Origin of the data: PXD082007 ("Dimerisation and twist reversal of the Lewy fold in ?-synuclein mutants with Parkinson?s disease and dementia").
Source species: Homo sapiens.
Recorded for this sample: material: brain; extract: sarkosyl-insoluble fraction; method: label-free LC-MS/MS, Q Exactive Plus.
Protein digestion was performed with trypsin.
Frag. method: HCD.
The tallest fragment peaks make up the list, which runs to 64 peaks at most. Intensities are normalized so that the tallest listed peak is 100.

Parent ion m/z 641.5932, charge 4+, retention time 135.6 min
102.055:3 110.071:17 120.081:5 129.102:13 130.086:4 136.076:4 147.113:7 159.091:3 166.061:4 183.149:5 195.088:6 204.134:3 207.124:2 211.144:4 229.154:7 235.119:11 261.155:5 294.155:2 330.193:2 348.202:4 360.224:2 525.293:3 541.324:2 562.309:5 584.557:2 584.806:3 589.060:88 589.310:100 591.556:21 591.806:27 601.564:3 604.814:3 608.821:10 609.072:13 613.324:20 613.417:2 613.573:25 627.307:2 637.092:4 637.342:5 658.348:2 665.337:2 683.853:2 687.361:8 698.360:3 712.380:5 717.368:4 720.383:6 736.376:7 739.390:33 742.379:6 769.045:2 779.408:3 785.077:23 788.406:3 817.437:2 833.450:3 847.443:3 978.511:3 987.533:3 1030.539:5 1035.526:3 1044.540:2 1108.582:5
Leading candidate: IPHGVSGVQDRMSVIWERGVVGGK
Estimated probability: 99%
Elemental formula: C112H183N35O32S | Bond coverage: 12 of 23 | Organism: Homo sapiens | Observed mass: 2562.344 Da | Stretches of unproven order: G7-D10, R11-I15, W16-V20
Peak labels: 589.310 is y22 4+ isotope | 589.060 is y22 4+ | 739.390 is y21 3+ | 613.573 is y23 4+ isotope | 785.077 is y22 3+ | 613.324 is y23 4+ | 110.071 is imm(H) | 129.102 is y1-H2O | 687.361 is y19 3+ | 147.113 is y1 | 720.383 is y20 3+ | 1030.539 is y19 2+ | 261.155 is y3 | 637.342 is parent-NH3 4+ | 183.149 is a2 | 1108.582 is y21 2+ | 130.086 is y1-NH3 | 348.202 is b3 | 637.092 is parent-H2O 4+ | 211.144 is b2 | 987.533 is y9 | 102.055 is imm(E) | 204.134 is y2 | 159.091 is imm(W) | 525.293 is y14 3+ | 978.511 is y18-NH3 2+ | 294.155 is internal HGV | 658.348 is y18 3+ | 360.224 is y4 | 330.193 is b3-H2O